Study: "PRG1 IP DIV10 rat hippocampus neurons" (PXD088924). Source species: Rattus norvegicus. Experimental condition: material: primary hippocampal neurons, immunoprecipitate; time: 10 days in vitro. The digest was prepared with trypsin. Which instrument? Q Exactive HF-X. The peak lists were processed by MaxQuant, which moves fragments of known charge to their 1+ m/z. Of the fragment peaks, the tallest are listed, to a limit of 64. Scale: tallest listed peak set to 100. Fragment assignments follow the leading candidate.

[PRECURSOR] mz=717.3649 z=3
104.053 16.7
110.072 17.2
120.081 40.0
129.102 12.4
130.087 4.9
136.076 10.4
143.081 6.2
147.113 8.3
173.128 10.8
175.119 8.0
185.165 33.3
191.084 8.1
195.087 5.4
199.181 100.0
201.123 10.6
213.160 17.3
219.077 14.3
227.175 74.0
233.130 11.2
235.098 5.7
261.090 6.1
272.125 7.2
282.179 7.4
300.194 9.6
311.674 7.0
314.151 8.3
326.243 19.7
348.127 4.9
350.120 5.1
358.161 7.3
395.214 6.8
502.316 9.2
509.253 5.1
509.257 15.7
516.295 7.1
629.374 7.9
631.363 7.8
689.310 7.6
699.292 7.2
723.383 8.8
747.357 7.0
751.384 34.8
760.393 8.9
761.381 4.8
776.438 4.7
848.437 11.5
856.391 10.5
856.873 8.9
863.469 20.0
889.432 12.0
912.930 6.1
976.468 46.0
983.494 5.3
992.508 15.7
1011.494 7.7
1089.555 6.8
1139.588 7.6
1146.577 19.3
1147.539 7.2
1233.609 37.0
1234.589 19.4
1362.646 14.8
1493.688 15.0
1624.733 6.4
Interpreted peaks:
- 147.11: y1
- 502.32: y4
- 631.36: y5
- 760.39: y6
- 889.43: y7
- 976.47: y8
- 1089.56: y9
- 1146.58: y10
- 1233.61: y11
- 1362.65: y12
- 1493.69: y13
- 747.36: y13++
- 1624.73: y14
- 856.39: y15++
- 912.93: y16++
- 227.18: b2
- 326.24: b3
- 129.10: y1-H2O
- 130.09: y1-NH3
- 199.18: a2
- 173.13: int. IS-CO
- 185.17: int. IV-CO
- 201.12: int. IS
- 213.16: int. IV
- 261.09: int. ME
- 282.18: int. VIS-H2O
- 300.19: int. VIS
- 350.12: int. SMM
- 104.05: imm. M
Potential peptides:
#1 LIVISMMESGLSEEEAQRK (almost certain)
PTMs: none | Formula: C90H156N24O32S2 | Precursor error: -1.4 ppm | Matched intensity: 59% | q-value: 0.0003 | Species: Rattus norvegicus | Measured neutral mass: 2149.073 Da | Order not shown by the fragments: A16-R18